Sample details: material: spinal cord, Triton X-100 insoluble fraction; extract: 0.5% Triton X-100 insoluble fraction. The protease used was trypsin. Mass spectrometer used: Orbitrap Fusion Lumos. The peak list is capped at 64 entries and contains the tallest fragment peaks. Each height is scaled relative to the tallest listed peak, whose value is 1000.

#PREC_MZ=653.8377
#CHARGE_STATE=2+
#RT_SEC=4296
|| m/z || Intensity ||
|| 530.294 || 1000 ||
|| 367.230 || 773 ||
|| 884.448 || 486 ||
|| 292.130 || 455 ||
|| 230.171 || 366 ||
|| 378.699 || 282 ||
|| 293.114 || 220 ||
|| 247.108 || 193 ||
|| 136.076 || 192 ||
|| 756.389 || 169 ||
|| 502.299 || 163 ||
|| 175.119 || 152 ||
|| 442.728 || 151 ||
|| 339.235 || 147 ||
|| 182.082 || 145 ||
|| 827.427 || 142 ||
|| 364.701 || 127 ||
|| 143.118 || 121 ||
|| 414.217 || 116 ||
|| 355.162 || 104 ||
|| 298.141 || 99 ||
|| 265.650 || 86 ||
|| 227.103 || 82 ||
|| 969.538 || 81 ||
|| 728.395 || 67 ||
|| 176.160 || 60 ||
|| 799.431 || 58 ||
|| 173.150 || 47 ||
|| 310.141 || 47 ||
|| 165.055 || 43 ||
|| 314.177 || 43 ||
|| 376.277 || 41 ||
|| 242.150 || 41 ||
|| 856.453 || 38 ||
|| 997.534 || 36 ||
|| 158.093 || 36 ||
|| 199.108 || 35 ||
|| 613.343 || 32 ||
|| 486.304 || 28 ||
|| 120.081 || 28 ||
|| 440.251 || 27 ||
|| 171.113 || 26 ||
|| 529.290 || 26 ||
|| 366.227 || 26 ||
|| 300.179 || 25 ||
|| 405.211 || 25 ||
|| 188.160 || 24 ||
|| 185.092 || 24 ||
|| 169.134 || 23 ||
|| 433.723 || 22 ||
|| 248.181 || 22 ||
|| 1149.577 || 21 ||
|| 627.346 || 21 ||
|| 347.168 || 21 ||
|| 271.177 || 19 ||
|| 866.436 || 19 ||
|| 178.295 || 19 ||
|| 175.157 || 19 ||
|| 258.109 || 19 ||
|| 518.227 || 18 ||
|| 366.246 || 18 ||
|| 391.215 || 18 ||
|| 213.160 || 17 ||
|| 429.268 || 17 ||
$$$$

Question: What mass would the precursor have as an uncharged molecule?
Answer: Using (m/z − 1.00728) × 2, the mass is 1305.661 Da.

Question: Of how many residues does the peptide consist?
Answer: It contains 9 residues.

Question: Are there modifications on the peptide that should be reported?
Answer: Yep: a TMT 6/10/11-plex tag on the N-terminus.

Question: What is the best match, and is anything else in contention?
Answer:
- [TMT6plex]-HYPEAGIQY: near certain, 99%

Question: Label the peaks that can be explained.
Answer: 136.076 imm(Y), 143.118 internal-GI-CO, 171.113 internal-GI, 182.082 y1, 199.108 internal-PE-CO, 227.103 internal-PE, 230.171 whole tag, 242.150 internal-IQ, 258.109 internal-EAG, 292.130 y2-H2O, 293.114 y2-NH3, 298.141 internal-PEA, 310.141 y2, 339.235 a1, 355.162 internal-PEAG, 367.230 b1, 378.699 b4++, 405.211 b5-H2O++, 414.217 b5++, 433.723 b6-H2O++, 442.728 b6++, 502.299 a2, 530.294 b2, 627.346 b3, 728.395 a4, 756.389 b4, 799.431 a5, 827.427 b5, 856.453 a6, 866.436 b6-H2O, 884.448 b6, 969.538 a7, 997.534 b7

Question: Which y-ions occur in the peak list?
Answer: y1 and y2.